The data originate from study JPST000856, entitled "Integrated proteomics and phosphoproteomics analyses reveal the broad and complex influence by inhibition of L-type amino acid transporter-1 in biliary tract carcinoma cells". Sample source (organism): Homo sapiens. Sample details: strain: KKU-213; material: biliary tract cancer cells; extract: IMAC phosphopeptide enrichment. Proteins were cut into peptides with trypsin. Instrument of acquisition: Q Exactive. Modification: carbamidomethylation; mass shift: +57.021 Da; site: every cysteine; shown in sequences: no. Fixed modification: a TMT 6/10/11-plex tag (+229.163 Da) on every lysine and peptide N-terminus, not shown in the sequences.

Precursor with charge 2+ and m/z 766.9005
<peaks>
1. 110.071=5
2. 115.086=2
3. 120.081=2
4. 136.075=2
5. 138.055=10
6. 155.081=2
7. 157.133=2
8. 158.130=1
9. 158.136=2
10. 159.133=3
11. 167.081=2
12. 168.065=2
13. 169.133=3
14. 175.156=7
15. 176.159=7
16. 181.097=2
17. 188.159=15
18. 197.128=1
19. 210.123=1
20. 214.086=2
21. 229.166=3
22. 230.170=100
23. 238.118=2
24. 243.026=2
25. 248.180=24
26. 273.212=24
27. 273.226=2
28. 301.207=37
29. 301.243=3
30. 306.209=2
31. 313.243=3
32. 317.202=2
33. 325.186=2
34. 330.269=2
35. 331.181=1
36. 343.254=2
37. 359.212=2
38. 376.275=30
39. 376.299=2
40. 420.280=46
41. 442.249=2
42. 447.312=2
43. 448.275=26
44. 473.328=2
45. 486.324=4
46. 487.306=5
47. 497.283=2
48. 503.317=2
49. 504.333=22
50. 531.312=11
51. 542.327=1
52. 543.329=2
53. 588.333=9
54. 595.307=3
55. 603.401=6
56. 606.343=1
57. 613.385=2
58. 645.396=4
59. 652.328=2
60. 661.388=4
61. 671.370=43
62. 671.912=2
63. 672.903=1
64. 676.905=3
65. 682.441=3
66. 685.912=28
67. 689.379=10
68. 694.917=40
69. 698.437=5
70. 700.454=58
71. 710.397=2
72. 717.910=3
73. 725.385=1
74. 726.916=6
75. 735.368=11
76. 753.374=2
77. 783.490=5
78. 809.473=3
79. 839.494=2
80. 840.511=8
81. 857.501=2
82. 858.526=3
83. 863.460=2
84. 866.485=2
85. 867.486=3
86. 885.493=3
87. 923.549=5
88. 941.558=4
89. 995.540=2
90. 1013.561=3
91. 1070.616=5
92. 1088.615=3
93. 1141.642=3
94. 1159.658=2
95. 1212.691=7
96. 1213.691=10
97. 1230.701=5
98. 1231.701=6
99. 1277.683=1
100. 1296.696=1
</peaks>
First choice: AFM(+15.99)GT(+79.97)PVQK (99%)
Elemental formula: C60[13C]8H112N13[15N]2O20PS
Calculated mass: 1531.7875 Da
Precursor mass error: -0.7 ppm
Backbone bonds with an ion: 8 of 8
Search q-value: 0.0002
Order not fixed by the main ion series: none
Assignments: 120.08 = imm. F; 230.17 = intact tag; 273.21 = a1; 301.21 = b1; 325.19 = PVQ internal; 376.28 = y1; 420.28 = a2; 448.28 = b2; 486.32 = y2-H2O; 487.31 = y2-NH3; 504.33 = y2; 531.31 = b3-CH4SO; 588.33 = b4-CH4SO; 595.31 = b3; 603.40 = y3; 652.33 = b4; 682.44 = y4-H2O; 700.45 = y4; 717.91 = parent-H3PO4^2; 735.37 = b5-H3PO4; 783.49 = y5-H3PO4; 840.51 = y6-H3PO4; 863.46 = y5-H2O